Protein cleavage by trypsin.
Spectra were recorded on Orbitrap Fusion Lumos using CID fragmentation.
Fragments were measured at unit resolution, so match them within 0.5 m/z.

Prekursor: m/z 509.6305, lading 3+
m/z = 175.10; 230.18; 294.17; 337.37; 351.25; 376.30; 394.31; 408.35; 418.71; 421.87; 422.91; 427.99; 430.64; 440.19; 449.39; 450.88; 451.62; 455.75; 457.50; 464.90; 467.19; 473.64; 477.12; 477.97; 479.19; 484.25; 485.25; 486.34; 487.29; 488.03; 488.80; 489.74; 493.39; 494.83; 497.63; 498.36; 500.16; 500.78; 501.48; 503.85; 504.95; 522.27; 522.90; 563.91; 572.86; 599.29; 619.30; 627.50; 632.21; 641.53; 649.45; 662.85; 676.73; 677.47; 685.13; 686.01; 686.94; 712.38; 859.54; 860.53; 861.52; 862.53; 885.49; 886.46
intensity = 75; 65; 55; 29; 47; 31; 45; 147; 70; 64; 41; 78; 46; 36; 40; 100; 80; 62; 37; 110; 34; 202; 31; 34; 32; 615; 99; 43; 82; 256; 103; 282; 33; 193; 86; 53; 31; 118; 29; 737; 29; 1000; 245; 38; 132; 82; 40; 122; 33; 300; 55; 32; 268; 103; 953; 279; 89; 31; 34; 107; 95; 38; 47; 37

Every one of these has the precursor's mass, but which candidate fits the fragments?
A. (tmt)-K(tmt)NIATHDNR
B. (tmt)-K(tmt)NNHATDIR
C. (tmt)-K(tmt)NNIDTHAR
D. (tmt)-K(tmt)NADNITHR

C, (tmt)-K(tmt)NNIDTHAR. The b and y ion matches total 6 for A, 8 for B, 12 for C and 5 for D.

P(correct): 0.99
Peaks accounted for: 175.10 (y1+); 484.25 (y4+); 599.29 (y5+); 712.38 (y6+); 408.35 (b3++); 464.90 (b4++); 522.27 (b5++); 572.86 (b6++); 641.53 (b7++); 676.73 (b8++); 503.85 (precursor-H2O+++); 485.25 (y4+ isotope)